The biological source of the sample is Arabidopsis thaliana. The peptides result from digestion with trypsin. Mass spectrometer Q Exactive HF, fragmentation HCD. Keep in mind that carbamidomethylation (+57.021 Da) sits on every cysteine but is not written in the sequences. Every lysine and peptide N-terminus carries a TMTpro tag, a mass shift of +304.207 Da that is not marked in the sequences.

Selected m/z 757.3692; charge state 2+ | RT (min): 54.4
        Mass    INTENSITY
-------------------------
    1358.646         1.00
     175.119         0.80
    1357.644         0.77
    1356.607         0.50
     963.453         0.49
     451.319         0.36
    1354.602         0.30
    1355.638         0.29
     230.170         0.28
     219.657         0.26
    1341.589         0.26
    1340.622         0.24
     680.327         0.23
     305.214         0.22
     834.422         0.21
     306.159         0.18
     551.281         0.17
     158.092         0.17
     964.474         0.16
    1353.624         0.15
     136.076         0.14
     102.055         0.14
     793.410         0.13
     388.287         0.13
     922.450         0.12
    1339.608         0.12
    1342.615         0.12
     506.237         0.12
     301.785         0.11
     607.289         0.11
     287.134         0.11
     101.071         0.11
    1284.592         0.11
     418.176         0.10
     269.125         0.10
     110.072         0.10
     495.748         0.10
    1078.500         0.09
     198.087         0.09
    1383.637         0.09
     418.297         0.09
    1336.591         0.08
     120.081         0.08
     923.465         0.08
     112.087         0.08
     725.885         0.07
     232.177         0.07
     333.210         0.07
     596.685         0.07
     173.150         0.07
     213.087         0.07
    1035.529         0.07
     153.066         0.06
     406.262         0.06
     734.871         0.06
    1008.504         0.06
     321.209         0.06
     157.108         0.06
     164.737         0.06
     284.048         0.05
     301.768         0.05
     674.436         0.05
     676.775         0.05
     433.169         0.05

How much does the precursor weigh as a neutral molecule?
Subtract 1.00728 from the m/z and multiply the result by 2: 1512.724 Da.

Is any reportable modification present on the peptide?
Modifications to report: none.

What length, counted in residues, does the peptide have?
10 residues in total.

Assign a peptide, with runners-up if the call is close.
MDEINTAMER
Estimated confidence: almost certain

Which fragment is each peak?
m/z 175.12: y1
m/z 506.24: y4
m/z 607.29: y5
m/z 834.42: y7
m/z 963.45: y8
m/z 1078.50: y9
m/z 551.28: b2
m/z 680.33: b3
m/z 793.41: b4
m/z 1008.50: b6
m/z 1339.61: b9
m/z 157.11: y1-H2O
m/z 158.09: y1-NH3
m/z 287.13: y2-NH3
m/z 418.18: y3-NH3
m/z 102.06: immonium E
m/z 112.09: immonium R-NH3
m/z 305.21: intact tag